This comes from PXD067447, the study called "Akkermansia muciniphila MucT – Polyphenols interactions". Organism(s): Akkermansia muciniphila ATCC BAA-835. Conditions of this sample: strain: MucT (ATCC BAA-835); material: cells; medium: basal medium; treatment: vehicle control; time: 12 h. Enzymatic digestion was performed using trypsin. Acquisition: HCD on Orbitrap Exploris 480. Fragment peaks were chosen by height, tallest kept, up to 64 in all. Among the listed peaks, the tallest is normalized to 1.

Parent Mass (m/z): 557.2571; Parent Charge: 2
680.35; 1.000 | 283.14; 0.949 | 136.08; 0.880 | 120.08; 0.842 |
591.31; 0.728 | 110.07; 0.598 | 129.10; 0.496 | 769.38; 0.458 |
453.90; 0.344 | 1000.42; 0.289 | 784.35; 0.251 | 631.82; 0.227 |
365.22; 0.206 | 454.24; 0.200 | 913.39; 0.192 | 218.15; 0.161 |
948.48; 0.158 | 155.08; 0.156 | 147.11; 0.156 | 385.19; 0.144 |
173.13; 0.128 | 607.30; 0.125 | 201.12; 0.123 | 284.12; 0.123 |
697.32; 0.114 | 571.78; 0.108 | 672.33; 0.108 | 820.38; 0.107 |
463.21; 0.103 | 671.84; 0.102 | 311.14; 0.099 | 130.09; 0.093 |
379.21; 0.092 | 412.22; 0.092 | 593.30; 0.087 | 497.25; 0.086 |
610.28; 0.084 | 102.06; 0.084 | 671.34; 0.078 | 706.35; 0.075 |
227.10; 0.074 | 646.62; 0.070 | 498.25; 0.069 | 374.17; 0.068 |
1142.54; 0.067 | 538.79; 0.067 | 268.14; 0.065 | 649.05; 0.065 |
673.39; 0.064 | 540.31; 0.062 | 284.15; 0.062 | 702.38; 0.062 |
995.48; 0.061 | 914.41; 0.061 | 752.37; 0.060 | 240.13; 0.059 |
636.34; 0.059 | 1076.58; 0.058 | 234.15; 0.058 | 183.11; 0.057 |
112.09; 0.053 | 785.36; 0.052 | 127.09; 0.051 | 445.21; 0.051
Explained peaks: y1+ +K = 147.11 | y2+ +S = 234.15 | y4+ +ND = 463.21 | y5+ +F = 610.28 | y6+ +S = 697.32 | y7+ +S = 784.35 | y8+ +E = 913.39 | y9+ +S = 1000.42 | b2+ +LS = 201.12 | y1-H2O+ = 129.10 | y1-NH3+ = 130.09 | y4-H2O+ = 445.21 | b2-H2O+ = 183.11 | a2+ = 173.13 | Imm-E = 102.06 | Imm-F = 120.08
Likeliest peptide: LSESSFNDSK (very high)
Molecular formula: C46H72N12O20
Theoretical neutral mass: 1112.4986 Da
Error: +1.0 ppm
Matched intensity: 26%
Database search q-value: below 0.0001
Order taken from the database: N7-D8
Probable co-eluting peptide: FYPGEKKNDPEFAK (3+), giving y2+ = 218.15 | b2+ = 311.14 | y3+ = 365.22 | y5+ = 591.31 | y6+ = 706.35 | y7+ = 820.38 | y8+ = 948.48 | y9+ = 1076.58